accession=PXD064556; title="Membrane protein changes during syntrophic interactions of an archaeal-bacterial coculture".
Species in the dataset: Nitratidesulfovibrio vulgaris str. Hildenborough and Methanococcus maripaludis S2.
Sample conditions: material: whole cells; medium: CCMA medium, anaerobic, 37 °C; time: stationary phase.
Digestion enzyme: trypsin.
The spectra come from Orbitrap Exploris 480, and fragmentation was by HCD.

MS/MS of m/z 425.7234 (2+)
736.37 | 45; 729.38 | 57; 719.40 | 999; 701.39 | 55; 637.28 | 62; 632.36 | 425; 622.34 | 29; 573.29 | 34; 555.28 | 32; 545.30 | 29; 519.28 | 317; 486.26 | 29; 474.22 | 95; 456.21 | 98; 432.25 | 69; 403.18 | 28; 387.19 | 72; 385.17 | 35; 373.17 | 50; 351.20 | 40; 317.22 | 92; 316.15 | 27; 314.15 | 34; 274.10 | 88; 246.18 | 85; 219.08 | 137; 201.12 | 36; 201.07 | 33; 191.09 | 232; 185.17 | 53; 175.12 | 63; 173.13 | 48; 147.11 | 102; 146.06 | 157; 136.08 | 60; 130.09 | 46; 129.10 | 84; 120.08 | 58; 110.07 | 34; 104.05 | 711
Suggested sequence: MSLSDAVK
Probability: 0.99
PTMs: none
Molecular formula: C35H63N9O13S
Theoretical neutral mass: 849.4266 Da
Precursor mass error: +6.6 ppm
Bond coverage: 7 of 7
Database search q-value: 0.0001
Species: Methanococcus maripaludis
Precursor neutral mass: 849.432 Da
Residues the ladder does not order: none
Explained peaks:
147.11 → y1
246.18 → y2
317.22 → y3
432.25 → y4
519.28 → y5
632.36 → y6
719.40 → y7
219.08 → b2
129.10 → y1-H2O
130.09 → y1-NH3
701.39 → y7-H2O
351.20 → y7-H2O(2+)
201.07 → b2-H2O
314.15 → b3-H2O
191.09 → a2
173.13 → int. SL-CO
201.12 → int. SL
274.10 → int. SDA
316.15 → int. LSD
373.17 → int. SDAV
387.19 → int. LSDA
403.18 → int. SLSD
104.05 → immonium M